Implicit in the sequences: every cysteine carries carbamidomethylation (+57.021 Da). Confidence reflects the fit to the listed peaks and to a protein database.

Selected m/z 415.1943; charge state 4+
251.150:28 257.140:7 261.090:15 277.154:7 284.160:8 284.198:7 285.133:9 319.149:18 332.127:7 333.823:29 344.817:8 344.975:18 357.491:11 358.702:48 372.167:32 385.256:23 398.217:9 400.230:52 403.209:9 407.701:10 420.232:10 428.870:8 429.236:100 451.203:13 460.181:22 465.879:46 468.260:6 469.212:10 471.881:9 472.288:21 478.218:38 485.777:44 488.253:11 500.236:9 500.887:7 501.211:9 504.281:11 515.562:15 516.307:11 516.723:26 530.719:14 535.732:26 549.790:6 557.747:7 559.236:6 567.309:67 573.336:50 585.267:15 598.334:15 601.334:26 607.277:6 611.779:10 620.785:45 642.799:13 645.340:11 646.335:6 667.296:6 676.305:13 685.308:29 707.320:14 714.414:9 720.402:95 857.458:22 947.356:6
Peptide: LMEAVDSYIPTPQR and a calcium ion in place of two protons (+37.947 Da), position not fixed by the fragments
Match confidence: 0.65
Not ruled out: n/a
Precursor neutral mass: 1656.748 Da
Assigned peaks: 400.230 y3 | 857.458 y7-NH3 | 598.334 y5 | 707.320 y12^2+ | 642.799 y11^2+ | 557.747 y9^2+ | 607.277 y10^2+ | 947.356 b8

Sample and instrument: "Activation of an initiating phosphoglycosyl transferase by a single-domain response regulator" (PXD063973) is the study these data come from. Derived from Myxococcus xanthus DK 1622. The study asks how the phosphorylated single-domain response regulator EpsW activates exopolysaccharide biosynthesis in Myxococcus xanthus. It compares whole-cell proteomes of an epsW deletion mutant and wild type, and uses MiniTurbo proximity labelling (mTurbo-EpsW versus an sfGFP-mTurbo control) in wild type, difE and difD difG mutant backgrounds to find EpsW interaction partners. Experimental condition: strain: DK1622 background; material: cells. The digest was prepared with trypsin. Instrument: Orbitrap Exploris 480 (fragmentation by HCD).